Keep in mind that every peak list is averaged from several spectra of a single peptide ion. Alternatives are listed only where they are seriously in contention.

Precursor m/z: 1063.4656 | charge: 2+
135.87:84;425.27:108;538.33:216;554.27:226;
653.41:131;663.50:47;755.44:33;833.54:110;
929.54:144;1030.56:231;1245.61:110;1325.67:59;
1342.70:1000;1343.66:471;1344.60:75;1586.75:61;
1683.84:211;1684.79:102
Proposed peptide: MVPDPDEPSQTLYDTMMR, 0.90
Modifications: none
Formula: C89H140N22O32S3
Calculated monoisotopic mass: 2124.9166 Da
Share of listed intensity explained: 86%
Bond coverage: 8 of 17
Fragment ions:
* 538.33 = y4
* 653.41 = y5
* 929.54 = y7
* 1030.56 = y8
* 1245.61 = y10
* 1342.70 = y11
* 1586.75 = y13
* 1683.84 = y14
* 1325.67 = y11-NH3
* 833.54 = y14-H2O^2
* 425.27 = b4-H2O
* 1343.66 = y11 iso1
* 1684.79 = y14 iso1

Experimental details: The sample was obtained from Zea mays. Ion dissociation was performed by HCD. MS2 resolution: low (0.5 m/z tolerance).